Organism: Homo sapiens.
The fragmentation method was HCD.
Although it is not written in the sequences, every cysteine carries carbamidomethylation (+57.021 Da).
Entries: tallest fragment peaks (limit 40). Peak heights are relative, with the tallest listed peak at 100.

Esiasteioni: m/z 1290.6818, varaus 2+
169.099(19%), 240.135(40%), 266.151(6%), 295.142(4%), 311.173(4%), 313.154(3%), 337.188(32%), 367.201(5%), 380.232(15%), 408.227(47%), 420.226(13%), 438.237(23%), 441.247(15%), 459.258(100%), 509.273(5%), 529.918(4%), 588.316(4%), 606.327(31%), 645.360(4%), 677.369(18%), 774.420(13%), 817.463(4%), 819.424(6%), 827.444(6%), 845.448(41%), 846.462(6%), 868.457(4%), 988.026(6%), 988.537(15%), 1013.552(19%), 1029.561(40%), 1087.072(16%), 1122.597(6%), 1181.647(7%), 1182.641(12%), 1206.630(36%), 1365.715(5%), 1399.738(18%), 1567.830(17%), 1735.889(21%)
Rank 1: PAPAAPTPAAPAPAPSWPLSSSVPSQK [0.99]
Mass error: +4.1 ppm
Matched intensity: 90%
Bonds covered: 14 of 26
Taxon: Homo sapiens
Residues the ladder does not order: P1-A2, P6-T7, P8-A9, P11-A12, P13-A14, P15-S16, P18-L19, S22-V23, P24-K27
What each peak is:
b2: 169.099
int APA: 240.135
b3: 266.151
int PSQ-H2O: 295.142
int APAA: 311.173
int PSQ: 313.154
b4: 337.188
int APTP: 367.201
a5: 380.232
b5: 408.227
int PAAPT: 438.237
y4-H2O: 441.247
y4: 459.258
b7-H2O: 588.316
b7: 606.327
y6: 645.360
b9: 774.420
a10: 817.463
y8: 819.424
b10-H2O: 827.444
b10: 845.448
y17^2: 868.457
y20^2: 988.026
b12: 1013.552
y10: 1029.561
y22^2: 1087.072
y23^2: 1122.597
b14: 1181.647
y25^2: 1206.630
b16: 1365.715
y13: 1399.738
y15: 1567.830
y17: 1735.889